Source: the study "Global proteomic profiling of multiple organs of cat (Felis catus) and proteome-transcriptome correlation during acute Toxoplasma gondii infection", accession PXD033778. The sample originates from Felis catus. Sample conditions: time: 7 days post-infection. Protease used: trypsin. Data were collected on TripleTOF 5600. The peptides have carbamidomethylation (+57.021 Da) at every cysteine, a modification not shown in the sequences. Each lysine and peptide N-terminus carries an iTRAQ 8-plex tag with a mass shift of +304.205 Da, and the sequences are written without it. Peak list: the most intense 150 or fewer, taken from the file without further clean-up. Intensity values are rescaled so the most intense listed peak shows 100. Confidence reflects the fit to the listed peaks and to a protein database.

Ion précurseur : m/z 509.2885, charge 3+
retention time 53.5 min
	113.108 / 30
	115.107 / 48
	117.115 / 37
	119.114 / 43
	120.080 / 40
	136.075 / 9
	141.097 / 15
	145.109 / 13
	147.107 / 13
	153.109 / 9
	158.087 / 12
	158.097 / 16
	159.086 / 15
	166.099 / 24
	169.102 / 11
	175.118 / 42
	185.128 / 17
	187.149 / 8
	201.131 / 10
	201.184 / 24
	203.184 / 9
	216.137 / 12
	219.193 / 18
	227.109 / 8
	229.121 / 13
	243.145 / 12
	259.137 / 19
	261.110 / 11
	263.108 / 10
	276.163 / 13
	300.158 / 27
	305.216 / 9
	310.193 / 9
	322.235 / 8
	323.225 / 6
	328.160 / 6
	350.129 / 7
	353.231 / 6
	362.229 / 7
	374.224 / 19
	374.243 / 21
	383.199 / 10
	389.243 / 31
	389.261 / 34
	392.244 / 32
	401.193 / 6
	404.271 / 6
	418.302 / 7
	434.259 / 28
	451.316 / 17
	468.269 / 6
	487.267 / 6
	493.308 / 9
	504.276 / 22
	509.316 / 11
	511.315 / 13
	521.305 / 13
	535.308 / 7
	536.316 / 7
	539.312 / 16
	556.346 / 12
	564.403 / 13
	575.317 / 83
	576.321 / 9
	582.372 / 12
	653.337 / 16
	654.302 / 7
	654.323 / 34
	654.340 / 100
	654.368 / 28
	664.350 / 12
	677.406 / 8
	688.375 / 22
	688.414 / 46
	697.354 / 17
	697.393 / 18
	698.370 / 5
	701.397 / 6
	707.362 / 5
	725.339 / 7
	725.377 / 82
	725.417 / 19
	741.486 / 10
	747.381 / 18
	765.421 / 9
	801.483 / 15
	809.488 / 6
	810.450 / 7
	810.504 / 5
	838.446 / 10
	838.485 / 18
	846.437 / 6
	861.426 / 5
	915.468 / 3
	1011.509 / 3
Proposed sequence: SFDALLADLTR - firm, 99%
Mods: only the fixed ones | Formula: C61[13C]7H112N17[15N]O21 | Monoisotopic mass: 1524.8455 Da | Intensity explained: 40% | Cleavages seen: 10 of 10 | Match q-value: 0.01 | Protein: Doublecortin domain-containing protein (DCX, A0ABI7YZ02) | Measured neutral mass: 1524.844 Da | Order not shown by the fragments: none
Fragment assignments: 113.108: reporter ion | 115.107: reporter ion | 117.115: reporter ion | 119.114: reporter ion | 175.118: y1 | 259.137: y2-NH3 | 276.163: y2 | 389.243: y3 | 392.244: b1 | 504.276: y4 | 511.315: a2 | 521.305: b2-H2O | 539.312: b2 | 575.317: y5 | 576.321: y5 13C | 654.340: b3 | 707.362: b4-H2O | 725.377: b4 | 801.483: y7 | 838.446: b5